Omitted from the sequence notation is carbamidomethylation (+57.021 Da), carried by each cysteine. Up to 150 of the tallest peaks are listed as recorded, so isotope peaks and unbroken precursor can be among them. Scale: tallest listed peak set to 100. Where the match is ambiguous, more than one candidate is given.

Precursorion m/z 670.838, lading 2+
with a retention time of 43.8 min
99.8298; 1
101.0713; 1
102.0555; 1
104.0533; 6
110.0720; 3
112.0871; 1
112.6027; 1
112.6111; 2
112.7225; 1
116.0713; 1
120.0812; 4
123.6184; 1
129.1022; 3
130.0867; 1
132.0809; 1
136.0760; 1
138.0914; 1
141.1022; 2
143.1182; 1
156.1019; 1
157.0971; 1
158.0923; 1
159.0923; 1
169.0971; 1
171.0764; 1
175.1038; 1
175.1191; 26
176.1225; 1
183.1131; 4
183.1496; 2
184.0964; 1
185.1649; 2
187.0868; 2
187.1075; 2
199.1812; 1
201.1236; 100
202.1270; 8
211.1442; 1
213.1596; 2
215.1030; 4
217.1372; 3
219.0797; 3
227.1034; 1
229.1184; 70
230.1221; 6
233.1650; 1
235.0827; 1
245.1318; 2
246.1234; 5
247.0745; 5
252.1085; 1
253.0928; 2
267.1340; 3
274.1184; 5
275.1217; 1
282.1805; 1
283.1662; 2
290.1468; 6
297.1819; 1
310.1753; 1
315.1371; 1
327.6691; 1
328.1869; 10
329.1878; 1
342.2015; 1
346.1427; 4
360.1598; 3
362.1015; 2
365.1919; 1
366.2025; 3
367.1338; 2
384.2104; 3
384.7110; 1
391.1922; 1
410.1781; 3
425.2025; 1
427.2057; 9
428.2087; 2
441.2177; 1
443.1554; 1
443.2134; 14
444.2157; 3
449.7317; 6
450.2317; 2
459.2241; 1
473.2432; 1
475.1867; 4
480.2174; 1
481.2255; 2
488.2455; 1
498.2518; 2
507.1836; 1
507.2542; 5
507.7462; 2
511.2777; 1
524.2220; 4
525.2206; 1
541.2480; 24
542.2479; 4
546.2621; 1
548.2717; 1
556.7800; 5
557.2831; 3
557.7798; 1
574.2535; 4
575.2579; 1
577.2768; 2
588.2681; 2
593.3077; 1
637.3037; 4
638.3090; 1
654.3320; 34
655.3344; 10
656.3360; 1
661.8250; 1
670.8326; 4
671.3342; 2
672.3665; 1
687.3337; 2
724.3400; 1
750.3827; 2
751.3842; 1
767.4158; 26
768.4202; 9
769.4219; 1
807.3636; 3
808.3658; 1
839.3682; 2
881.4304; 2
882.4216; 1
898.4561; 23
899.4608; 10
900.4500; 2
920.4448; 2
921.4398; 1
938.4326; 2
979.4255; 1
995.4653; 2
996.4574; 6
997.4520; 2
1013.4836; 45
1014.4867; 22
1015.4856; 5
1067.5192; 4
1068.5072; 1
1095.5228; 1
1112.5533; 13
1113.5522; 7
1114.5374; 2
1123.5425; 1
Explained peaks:
175.1191 y_1
290.1468 y_2
427.2057 y_3
541.2480 y_4
654.3320 y_5
327.6691 y_5++
767.4158 y_6
384.2104 y_6++
898.4561 y_7
449.7317 y_7++
1013.4836 y_8
1112.5533 y_9
556.7800 y_9++
229.1184 b_2
328.1869 b_3
443.2134 b_4
574.2535 b_5
687.3337 b_6
158.0923 y_1-NH3
410.1781 y_3-NH3
524.2220 y_4-NH3
637.3037 y_5-NH3
750.3827 y_6-NH3
881.4304 y_7-NH3
441.2177 y_7-NH3++
995.4653 y_8-H2O
996.4574 y_8-NH3
1095.5228 y_9-NH3
548.2717 y_9-NH3++
310.1753 b_3-H2O
425.2025 b_4-H2O
201.1236 a_2
546.2621 a_5
661.8250 parent-H2O++
670.8326 parent++
185.1649 int(LV-CO)
187.1075 int(VD-CO)
213.1596 int(LV)
215.1030 int(VD)
217.1372 int(ML-CO)
219.0797 int(DM-CO)
245.1318 int(ML)
247.0745 int(DM)
252.1085 int(NH)
253.0928 int(HD)
346.1427 int(VDM)
360.1598 int(DML)
365.1919 int(LNH)
367.1338 int(NHD)
459.2241 int(LVDM)
473.2432 int(DMLL)
480.2174 int(LNHD)
104.0533 imm M
110.0720 imm H
112.0871 imm R-NH3
176.1225 y_1 iso1
202.1270 a_2 iso1
230.1221 b_2 iso1
329.1878 b_3 iso1
384.7110 y_6++ iso1
428.2087 y_3 iso1
444.2157 b_4 iso1
450.2317 y_7++ iso1
525.2206 y_4-NH3 iso1
542.2479 y_4 iso1
557.2831 y_9++ iso1
557.7798 y_9++ iso2
575.2579 b_5 iso1
638.3090 y_5-NH3 iso1
655.3344 y_5 iso1
656.3360 y_5 iso2
671.3342 parent++ iso1
751.3842 y_6-NH3 iso1
768.4202 y_6 iso1
769.4219 y_6 iso2
899.4608 y_7 iso1
997.4520 y_8-NH3 iso1
1014.4867 y_8 iso1
1015.4856 y_8 iso2
1113.5522 y_9 iso1
ID: DLVDMLLNHDR
Posterior probability: 0.99
Modifications: none | Elemental formula: C56H93N17O19S | Calculated monoisotopic mass: 1339.6554 Da | Measured neutral mass: 1339.661 Da

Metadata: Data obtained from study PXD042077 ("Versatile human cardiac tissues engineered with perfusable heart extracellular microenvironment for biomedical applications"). Sample: Sus scrofa domesticus. Experimental condition: material: decellularized heart extracellular matrix hydrogel. Digestion was done with trypsin. Instrument: Q Exactive HF (fragmentation by HCD).